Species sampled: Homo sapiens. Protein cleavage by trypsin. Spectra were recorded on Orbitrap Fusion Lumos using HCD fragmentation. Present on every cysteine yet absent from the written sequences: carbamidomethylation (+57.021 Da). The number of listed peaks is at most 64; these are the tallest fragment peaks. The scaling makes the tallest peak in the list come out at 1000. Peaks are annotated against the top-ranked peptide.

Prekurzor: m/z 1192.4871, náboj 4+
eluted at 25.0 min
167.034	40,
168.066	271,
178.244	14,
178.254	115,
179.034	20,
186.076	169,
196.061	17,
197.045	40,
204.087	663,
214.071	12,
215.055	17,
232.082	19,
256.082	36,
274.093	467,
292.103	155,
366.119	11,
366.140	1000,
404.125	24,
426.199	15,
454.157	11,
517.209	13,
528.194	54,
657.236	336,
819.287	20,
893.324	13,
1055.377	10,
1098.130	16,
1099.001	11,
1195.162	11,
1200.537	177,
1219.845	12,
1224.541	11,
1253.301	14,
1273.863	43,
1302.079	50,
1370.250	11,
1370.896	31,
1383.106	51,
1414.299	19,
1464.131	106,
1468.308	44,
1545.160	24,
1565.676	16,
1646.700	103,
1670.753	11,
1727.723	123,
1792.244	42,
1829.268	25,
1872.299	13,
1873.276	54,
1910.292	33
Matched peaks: no ion series assigned
Sequences that fit: not identified